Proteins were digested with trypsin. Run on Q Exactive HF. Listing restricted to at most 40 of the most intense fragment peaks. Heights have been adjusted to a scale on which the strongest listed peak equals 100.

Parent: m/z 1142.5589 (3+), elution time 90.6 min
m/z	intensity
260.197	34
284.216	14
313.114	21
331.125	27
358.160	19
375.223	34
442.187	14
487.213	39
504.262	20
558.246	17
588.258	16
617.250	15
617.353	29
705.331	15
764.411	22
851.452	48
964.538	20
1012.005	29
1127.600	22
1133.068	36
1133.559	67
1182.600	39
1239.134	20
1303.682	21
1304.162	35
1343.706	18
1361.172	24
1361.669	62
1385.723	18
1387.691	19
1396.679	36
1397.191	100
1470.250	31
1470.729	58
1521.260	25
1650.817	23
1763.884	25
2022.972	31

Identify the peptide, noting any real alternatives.
GVDNTFADELVELSTALEHQEYISFLEDLK [99%]

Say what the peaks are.
260.20: y2, 313.11: internal DNT-H2O, 331.13: internal DNT, 358.16: internal DEL, 375.22: y3, 487.21: b5, 504.26: y4, 617.25: b6-NH3, 617.35: y5, 705.33: b7, 764.41: y6, 851.45: y7, 964.54: y8, 1012.01: y17++, 1127.60: y9, 1133.07: y19++, 1182.60: y20++, 1239.13: y21++, 1303.68: y22++, 1361.17: y23++, 1361.67: y23++ iso1, 1387.69: y24-H2O++, 1396.68: y24++, 1397.19: y24++ iso1, 1470.25: y25++, 1650.82: y13, 1763.88: y14, 2022.97: y17

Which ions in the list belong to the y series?
y2, y3, y4, y5, y6, y7, y8, y9, y13, y14, y17, y19, y20, y21, y22, y23, y24 and y25.